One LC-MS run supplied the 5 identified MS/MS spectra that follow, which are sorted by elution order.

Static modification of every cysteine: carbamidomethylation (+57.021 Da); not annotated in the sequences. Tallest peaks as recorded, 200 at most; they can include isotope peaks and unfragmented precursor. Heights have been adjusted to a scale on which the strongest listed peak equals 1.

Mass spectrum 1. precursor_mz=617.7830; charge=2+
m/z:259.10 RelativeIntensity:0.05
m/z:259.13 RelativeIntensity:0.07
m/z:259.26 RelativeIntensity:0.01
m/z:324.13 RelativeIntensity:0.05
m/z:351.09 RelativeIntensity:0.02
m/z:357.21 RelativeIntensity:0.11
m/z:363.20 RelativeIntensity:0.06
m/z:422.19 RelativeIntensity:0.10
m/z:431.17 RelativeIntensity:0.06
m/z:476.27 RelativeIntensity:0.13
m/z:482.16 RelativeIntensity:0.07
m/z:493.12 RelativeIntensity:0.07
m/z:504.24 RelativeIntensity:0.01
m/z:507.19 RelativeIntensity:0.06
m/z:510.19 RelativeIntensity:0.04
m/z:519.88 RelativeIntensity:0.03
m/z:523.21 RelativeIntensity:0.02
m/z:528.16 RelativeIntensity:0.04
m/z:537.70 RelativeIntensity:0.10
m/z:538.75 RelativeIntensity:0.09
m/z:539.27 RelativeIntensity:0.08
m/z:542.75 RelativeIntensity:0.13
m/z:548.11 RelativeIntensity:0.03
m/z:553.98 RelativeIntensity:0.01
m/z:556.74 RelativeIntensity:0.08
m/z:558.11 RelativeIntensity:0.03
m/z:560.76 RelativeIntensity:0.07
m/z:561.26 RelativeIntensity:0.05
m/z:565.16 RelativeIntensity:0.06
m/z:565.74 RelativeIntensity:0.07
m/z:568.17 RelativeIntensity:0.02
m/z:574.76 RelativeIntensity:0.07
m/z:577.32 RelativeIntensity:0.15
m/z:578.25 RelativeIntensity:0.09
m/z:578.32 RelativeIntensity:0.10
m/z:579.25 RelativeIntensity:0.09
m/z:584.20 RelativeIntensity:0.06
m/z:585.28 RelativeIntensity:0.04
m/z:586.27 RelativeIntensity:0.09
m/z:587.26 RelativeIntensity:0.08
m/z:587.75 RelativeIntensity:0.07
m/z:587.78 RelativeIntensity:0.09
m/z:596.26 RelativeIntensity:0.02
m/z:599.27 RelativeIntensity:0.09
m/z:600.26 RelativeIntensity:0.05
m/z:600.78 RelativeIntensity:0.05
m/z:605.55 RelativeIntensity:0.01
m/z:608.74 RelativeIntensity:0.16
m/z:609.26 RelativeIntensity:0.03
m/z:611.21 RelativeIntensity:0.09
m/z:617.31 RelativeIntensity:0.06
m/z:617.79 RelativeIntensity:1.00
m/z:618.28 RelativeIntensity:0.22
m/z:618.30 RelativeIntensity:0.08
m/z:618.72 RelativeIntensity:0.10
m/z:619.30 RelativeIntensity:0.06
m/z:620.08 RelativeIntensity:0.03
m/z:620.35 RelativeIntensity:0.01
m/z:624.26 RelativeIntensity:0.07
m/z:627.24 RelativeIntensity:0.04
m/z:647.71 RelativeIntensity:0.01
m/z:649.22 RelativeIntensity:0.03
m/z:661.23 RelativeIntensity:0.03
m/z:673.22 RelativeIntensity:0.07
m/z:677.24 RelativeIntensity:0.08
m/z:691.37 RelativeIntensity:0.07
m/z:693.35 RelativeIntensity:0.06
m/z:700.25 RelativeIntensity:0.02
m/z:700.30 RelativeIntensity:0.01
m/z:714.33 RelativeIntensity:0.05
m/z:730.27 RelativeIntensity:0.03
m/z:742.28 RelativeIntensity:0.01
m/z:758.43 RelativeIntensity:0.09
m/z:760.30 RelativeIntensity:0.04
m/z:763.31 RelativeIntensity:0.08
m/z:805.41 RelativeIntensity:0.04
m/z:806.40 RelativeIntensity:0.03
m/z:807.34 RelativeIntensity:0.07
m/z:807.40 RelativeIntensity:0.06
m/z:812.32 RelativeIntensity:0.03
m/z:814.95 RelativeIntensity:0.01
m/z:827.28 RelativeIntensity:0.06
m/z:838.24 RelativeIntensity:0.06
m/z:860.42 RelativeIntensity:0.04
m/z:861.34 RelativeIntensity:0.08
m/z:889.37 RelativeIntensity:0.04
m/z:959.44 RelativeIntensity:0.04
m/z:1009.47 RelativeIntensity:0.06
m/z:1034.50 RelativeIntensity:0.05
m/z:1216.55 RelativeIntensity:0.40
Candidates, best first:
1) NSGGNNNTTDLK (0.90)
Modified residues: none | Monoisotopic mass: 1233.5586 Da | Intensity explained: 13% | Cleavages seen: 6 of 11 | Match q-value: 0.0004 | Source protein: Glucose-signaling factor 2 (GSF2, Q04697)
Assignments: b3 = 259.10, y3-18 = 357.21, y4 = 476.27, y11^2+ = 560.76, y11^2+ 13C = 561.26, y5 = 577.32, y5 13C = 578.32, precursor-17^2+ = 609.26, y6 = 691.37, b8-17 = 742.28, y7 = 805.41, y7 13C = 806.40, y9-17 = 959.44

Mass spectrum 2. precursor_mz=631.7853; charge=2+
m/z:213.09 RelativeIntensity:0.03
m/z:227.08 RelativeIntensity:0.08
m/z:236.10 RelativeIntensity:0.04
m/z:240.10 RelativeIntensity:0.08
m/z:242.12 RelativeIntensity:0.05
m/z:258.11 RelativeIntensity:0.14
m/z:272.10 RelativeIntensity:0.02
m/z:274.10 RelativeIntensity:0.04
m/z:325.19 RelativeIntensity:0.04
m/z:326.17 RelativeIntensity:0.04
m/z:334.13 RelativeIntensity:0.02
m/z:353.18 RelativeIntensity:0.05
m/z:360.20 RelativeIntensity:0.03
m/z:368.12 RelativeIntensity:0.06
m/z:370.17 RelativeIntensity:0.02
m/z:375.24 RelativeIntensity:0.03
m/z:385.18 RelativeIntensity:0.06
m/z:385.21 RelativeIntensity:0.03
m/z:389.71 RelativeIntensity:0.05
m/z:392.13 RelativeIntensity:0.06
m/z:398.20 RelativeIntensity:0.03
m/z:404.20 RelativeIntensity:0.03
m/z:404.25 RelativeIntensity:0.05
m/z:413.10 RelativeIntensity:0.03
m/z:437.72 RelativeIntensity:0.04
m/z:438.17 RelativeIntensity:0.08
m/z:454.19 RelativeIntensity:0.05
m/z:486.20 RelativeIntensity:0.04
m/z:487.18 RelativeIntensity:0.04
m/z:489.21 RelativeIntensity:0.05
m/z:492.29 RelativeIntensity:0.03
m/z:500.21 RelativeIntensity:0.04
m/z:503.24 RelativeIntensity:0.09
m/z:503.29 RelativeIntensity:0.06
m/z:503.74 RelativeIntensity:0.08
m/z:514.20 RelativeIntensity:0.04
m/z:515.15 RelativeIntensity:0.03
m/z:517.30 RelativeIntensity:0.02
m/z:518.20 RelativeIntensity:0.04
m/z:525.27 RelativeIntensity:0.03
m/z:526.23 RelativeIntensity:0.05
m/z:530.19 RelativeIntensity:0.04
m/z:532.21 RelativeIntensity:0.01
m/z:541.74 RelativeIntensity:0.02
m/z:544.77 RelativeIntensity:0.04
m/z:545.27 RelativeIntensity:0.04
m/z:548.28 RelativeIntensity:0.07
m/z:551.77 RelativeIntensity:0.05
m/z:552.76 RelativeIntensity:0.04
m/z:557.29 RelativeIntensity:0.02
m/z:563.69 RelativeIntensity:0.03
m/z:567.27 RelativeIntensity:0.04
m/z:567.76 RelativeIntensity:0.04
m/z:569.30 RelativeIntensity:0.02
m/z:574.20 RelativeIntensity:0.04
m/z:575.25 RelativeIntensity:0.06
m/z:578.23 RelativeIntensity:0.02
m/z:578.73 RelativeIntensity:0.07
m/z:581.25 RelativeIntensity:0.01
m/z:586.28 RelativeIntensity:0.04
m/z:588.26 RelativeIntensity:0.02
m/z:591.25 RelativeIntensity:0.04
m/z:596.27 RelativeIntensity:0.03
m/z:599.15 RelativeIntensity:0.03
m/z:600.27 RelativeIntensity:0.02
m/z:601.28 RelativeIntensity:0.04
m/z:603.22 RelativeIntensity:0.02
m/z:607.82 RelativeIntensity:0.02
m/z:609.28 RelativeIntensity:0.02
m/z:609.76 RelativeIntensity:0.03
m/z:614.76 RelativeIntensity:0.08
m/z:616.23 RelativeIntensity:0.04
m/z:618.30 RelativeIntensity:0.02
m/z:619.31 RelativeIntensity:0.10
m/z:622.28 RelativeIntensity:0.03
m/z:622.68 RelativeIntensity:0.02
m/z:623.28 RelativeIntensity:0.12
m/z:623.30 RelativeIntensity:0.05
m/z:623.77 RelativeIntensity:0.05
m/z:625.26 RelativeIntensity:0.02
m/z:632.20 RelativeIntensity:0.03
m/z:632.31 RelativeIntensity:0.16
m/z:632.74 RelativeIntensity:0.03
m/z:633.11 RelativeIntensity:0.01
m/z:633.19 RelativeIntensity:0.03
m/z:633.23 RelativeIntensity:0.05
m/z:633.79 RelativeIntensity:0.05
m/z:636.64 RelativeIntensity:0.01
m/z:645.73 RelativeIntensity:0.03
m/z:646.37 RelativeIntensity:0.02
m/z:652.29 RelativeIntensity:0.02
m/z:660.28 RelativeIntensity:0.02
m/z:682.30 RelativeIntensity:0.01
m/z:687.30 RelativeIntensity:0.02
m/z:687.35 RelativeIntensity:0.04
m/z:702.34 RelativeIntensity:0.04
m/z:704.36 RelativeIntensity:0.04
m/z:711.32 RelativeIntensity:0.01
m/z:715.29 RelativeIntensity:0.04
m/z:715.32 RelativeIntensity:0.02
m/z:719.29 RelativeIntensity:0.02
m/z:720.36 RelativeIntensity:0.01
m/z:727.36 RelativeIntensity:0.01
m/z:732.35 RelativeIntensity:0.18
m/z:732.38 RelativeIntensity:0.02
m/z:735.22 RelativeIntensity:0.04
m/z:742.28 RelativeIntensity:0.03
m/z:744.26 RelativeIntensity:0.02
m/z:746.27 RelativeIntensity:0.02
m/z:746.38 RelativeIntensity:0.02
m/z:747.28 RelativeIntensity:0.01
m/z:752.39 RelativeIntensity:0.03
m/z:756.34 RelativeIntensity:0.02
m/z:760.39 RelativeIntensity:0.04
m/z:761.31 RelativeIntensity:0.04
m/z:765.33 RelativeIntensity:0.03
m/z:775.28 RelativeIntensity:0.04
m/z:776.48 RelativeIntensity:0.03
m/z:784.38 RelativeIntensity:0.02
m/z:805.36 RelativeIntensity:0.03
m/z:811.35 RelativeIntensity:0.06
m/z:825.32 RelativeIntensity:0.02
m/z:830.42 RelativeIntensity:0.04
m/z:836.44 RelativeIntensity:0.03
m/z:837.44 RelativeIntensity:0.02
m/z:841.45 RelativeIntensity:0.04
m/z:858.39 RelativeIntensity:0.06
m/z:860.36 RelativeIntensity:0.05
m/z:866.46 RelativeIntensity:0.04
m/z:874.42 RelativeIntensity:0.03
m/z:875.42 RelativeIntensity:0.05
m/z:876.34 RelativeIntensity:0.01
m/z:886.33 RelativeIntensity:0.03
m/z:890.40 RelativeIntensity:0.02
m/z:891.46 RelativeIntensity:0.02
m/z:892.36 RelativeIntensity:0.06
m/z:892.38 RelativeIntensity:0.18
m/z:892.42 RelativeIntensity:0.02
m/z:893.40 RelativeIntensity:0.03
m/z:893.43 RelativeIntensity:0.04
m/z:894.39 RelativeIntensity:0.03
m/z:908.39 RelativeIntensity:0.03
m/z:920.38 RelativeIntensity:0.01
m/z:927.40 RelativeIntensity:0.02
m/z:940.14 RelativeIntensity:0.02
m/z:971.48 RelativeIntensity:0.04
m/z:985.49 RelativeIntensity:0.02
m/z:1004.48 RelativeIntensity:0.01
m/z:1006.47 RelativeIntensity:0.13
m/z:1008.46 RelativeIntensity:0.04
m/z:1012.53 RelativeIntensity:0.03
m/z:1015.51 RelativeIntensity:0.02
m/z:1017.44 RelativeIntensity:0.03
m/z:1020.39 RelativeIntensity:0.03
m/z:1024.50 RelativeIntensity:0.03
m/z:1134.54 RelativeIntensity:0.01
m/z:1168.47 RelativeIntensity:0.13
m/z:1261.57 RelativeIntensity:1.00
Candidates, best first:
1) EQICNDENIK (0.99)
Modified residues: only the fixed ones | Monoisotopic mass: 1261.5609 Da | Intensity explained: 16% | Cleavages seen: 6 of 9 | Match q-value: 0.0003 | Source protein: 20S-pre-rRNA D-site endonuclease NOB1 (NOB1, Q08444)
Assignments: b2-18 = 240.10, b2 = 258.11, b3-18 = 353.18, y7-17^2+ = 438.17, y8^2+ = 503.24, y4 = 503.29, b4-17 = 514.20, y9^2+ = 567.27, y5-17 = 601.28, y5 = 618.30, precursor-17^2+ = 623.28, y6-17 = 715.32, y6 = 732.35, b6-18 = 742.28, y7 = 892.38

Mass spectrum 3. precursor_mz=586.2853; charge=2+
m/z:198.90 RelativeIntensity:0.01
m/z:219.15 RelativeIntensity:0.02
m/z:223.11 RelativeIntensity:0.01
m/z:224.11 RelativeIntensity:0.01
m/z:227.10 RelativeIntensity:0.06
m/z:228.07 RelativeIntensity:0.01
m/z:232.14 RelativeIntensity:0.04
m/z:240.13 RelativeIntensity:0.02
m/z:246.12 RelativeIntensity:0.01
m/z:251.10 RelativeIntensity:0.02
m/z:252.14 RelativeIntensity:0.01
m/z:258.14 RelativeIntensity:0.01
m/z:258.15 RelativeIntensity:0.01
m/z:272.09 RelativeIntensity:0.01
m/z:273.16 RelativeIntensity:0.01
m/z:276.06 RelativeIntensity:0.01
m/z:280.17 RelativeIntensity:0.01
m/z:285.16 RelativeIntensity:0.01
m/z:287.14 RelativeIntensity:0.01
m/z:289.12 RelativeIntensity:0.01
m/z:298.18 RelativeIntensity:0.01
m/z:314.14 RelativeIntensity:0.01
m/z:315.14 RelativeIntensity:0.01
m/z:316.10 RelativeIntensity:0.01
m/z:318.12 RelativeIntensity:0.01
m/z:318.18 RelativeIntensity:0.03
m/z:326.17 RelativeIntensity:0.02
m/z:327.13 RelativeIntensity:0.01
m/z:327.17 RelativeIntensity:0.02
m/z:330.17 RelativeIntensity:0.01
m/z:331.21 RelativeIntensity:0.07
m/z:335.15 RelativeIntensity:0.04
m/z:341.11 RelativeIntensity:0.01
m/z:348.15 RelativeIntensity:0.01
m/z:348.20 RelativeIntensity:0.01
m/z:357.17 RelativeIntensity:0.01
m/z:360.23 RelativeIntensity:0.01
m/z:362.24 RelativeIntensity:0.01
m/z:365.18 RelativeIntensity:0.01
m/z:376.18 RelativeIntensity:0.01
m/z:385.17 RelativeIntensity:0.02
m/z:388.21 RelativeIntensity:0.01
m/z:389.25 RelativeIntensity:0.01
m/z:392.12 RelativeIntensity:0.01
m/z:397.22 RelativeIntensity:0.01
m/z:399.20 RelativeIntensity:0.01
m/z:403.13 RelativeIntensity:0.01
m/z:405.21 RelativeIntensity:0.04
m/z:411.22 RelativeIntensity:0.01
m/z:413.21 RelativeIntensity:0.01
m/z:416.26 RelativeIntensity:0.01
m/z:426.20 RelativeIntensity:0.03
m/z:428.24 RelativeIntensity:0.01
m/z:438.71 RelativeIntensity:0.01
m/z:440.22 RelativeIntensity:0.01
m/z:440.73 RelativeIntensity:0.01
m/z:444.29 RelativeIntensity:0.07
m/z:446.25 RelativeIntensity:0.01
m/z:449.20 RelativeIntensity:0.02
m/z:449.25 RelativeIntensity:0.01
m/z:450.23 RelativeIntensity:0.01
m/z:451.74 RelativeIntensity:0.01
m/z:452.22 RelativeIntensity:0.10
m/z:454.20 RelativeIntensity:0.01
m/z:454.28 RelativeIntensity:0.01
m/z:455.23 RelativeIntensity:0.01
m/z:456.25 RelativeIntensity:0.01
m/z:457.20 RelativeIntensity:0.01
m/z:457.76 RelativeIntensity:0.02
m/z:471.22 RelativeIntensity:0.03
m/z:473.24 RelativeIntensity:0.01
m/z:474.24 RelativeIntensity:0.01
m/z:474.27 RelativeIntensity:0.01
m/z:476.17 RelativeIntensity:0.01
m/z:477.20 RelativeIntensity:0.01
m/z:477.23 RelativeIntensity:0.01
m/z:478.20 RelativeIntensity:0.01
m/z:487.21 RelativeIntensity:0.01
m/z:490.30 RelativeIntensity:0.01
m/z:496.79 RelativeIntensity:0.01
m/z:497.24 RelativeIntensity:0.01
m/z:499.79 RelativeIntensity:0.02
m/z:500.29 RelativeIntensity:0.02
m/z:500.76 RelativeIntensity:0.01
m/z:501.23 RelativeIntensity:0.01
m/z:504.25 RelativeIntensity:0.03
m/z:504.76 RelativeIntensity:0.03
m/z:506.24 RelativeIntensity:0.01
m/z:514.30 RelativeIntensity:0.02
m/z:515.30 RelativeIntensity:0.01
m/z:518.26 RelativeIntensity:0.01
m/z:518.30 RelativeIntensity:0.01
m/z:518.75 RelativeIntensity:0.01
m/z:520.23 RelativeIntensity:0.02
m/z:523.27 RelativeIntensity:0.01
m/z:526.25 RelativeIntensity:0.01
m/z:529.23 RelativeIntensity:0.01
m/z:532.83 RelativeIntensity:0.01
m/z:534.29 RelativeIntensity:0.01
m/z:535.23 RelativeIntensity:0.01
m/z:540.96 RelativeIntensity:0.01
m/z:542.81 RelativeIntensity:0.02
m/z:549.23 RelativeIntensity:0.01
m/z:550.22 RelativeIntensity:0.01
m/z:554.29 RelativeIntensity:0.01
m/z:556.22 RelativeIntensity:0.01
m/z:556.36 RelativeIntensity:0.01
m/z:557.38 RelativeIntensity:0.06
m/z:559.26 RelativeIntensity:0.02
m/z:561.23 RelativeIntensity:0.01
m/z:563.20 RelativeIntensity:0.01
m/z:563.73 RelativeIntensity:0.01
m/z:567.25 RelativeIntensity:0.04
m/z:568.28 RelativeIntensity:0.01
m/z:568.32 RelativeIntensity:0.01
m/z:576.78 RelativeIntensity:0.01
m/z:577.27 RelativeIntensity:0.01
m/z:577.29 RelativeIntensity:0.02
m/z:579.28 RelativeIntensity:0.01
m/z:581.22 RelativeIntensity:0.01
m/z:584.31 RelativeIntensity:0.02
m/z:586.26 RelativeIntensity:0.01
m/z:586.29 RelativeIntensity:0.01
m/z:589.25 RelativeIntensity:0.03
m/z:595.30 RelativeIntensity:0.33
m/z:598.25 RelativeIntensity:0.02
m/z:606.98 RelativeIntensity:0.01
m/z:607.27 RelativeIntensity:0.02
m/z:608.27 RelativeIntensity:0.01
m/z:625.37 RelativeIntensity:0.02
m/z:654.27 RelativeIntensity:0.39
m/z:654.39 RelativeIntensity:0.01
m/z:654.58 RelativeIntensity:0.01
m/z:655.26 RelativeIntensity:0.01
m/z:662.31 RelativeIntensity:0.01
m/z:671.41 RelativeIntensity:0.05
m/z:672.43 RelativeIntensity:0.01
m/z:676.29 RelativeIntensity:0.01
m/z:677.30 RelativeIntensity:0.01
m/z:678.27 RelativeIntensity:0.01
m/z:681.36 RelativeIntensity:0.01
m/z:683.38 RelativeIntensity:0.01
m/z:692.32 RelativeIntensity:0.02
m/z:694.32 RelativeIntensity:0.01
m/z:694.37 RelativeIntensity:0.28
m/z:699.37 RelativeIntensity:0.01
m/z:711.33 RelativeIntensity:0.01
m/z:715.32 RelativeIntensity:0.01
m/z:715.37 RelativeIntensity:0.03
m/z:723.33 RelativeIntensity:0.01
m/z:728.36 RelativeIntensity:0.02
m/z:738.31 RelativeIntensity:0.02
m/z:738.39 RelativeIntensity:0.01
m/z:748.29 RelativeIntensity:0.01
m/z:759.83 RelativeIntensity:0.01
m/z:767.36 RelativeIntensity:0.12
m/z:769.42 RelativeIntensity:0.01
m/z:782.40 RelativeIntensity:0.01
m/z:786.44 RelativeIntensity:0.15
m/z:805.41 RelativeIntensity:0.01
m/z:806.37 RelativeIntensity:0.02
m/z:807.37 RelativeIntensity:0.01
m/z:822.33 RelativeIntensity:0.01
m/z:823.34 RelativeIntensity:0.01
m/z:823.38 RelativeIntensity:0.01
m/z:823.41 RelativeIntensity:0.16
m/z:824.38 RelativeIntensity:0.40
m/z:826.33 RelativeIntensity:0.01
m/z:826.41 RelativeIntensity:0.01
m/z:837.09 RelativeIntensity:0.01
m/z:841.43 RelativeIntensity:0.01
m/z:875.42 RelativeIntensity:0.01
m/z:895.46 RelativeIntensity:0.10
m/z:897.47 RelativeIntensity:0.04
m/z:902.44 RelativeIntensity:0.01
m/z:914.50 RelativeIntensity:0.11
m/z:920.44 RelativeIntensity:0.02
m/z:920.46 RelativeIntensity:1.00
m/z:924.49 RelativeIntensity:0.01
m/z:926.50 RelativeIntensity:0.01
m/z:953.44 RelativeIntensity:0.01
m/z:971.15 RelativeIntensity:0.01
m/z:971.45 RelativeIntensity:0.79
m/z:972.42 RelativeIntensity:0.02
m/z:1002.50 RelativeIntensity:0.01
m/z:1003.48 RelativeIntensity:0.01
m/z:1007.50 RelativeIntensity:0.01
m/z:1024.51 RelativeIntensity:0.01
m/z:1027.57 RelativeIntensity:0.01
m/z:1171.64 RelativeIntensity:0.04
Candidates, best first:
1) TVFGLSDSMSK (0.99)
Modified residues: none | Monoisotopic mass: 1170.5591 Da | Intensity explained: 32% | Cleavages seen: 7 of 10 | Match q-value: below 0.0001 | Source protein: Intermembrane lipid transfer protein VPS13 (VPS13, Q07878)
Assignments: internal FGL = 318.18, b3-18 = 330.17, y3-17 = 348.15, y3 = 365.18, b4 = 405.21, y4 = 452.22, y9-18^2+ = 477.23, a5 = 490.30, b5-18 = 500.29, b5 = 518.30, y5-18 = 549.23, y5 = 567.25, precursor-18^2+ = 577.29, precursor^2+ = 586.29, y6 = 654.27, y7 = 767.36, y8-18 = 806.37, y8-18 13C = 807.37, y8 = 824.38, y9-18 = 953.44, y9 = 971.45

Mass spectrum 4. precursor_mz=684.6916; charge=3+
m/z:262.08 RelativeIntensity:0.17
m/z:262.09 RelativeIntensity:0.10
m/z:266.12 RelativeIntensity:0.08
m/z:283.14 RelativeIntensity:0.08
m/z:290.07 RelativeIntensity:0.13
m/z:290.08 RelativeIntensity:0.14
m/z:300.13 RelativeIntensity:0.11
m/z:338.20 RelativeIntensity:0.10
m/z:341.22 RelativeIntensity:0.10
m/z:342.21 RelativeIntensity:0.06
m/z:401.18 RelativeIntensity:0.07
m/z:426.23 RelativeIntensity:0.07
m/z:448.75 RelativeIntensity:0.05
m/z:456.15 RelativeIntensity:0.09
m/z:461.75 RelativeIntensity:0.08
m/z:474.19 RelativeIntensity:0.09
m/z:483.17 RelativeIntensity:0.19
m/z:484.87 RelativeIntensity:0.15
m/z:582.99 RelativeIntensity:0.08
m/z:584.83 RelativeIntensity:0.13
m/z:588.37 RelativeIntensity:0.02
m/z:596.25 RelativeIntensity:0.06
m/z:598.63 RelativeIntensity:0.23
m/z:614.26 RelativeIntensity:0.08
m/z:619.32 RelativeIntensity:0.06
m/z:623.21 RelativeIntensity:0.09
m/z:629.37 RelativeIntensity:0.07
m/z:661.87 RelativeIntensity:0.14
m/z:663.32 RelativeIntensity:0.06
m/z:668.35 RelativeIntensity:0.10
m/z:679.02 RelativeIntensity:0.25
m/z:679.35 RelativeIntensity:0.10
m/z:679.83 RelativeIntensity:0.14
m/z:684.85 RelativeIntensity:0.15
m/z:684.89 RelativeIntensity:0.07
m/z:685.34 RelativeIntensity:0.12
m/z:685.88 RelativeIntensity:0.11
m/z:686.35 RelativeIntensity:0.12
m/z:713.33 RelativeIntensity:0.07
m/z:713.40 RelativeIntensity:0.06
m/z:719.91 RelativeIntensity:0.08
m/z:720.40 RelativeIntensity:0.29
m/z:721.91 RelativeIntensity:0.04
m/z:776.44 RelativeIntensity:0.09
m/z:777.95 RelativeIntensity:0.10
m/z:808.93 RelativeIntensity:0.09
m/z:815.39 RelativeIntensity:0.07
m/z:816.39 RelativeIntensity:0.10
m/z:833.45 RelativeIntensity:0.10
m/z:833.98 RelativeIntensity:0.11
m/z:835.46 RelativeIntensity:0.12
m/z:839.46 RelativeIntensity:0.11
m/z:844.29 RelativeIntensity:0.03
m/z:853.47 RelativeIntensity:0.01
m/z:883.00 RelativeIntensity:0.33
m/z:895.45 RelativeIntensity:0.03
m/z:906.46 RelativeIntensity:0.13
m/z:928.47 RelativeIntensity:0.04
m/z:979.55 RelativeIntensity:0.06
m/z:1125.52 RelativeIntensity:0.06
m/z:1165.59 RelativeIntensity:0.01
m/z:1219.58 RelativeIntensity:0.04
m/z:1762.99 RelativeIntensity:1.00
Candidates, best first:
1) ECPNIAGFIKPHIDEALK (0.90)
Modified residues: only the fixed ones | Monoisotopic mass: 2051.0510 Da | Intensity explained: 30% | Cleavages seen: 5 of 17 | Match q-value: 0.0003 | Source protein: Reticulon-like protein 1 (RTN1, Q04947)
Assignments: a2 = 262.09, b2 = 290.08, y8^2+ = 461.75, b4-18 = 483.17, b5-18 = 596.25, b5 = 614.26, precursor-17^3+ = 679.02, y13^2+ = 719.91, y14^2+ = 776.44, y15^2+ = 833.45, y16 = 1762.99

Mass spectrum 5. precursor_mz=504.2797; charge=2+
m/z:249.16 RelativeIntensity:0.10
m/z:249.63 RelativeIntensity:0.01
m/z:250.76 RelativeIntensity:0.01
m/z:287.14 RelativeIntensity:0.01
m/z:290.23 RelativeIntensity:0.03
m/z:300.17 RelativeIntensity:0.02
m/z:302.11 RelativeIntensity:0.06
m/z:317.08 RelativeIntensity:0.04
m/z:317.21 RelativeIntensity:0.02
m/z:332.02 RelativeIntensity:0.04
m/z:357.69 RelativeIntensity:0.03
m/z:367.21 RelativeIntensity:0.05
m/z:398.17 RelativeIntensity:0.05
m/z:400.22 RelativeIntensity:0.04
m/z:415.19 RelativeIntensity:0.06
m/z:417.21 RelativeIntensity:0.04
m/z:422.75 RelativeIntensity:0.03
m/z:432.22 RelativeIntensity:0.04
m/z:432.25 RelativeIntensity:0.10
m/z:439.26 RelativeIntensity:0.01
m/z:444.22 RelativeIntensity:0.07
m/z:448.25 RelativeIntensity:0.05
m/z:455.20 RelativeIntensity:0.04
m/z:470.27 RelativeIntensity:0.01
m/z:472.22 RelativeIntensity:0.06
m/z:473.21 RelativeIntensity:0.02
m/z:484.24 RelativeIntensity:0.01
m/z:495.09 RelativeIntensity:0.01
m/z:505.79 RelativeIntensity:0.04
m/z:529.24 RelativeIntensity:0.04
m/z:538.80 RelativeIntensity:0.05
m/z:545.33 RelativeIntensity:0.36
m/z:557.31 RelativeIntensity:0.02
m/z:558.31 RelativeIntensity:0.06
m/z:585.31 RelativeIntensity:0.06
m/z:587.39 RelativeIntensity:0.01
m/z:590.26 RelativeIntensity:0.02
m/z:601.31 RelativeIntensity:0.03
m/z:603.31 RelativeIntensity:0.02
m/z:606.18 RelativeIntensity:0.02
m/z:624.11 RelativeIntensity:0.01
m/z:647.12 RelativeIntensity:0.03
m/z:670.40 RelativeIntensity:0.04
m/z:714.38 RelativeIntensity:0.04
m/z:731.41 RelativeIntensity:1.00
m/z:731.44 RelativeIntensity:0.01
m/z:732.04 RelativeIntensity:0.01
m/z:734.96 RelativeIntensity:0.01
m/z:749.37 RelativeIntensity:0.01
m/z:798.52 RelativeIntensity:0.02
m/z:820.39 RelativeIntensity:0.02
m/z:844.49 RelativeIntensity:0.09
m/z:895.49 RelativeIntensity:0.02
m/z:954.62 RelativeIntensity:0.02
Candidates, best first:
1) YIWLDGLK (0.99)
Modified residues: none | Monoisotopic mass: 1006.5488 Da | Intensity explained: 64% | Cleavages seen: 5 of 7 | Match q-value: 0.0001 | Source protein: ELMO family protein LMO1 (LMO1, Q07799)
Assignments: a2 = 249.16, internal IW = 300.17, y3 = 317.21, y6-17^2+ = 357.69, internal WLD = 415.19, y7^2+ = 422.75, y4 = 432.25, internal WLDG = 472.22, y5 = 545.33, b4-18 = 558.31, y6-17 = 714.38, y6 = 731.41, y7 = 844.49

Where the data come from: Sample from Saccharomyces cerevisiae. Vacuoles were isolated from wild-type and vps35 deletion Saccharomyces cerevisiae grown to stationary phase and analysed by label-free proteomics. The aim was to identify retromer cargoes that accumulate in vacuoles when the retromer subunit Vps35 is missing. Recorded for this sample: strain: BY4741; material: isolated vacuoles; genotype: vps35 deletion; time: stationary phase. Cleavage enzyme: trypsin. The instrument was timsTOF Pro.